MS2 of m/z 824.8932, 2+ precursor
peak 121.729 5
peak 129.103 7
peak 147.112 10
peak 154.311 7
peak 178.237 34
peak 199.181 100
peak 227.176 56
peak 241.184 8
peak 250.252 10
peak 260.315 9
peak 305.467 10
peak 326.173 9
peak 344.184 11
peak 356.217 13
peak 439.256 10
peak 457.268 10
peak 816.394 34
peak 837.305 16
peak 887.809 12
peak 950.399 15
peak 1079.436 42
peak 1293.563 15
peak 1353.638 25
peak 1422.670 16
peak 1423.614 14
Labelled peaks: 147.112 = y(1), 837.305 = y(7), 950.399 = y(8), 1079.436 = y(9), 1293.563 = y(11), 227.176 = b(2), 356.217 = b(3), 457.268 = b(4), 129.103 = y(1)-H2O, 439.256 = b(4)-H2O, 199.181 = a(2), 816.394 = parent-NH3(2+), 326.173 = int. IET-H2O, 344.184 = int. IET
Candidate: IIETIELDDDEESK
Confidence: confident
Other candidates: n/a
PTMs: none
Formula: C69H113N15O31
Calculated mass: 1647.7727 Da
Bonds covered: 7 of 13
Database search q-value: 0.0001
Observed mass: 1647.772 Da
Stretches of unproven order: D8-S13

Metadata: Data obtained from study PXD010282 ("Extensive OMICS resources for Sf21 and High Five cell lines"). Species listed for the study: Spodoptera frugiperda and Trichoplusia ni. Proteins were subjected to digestion with trypsin. The software merged each recognised isotope cluster into one peak at charge 1.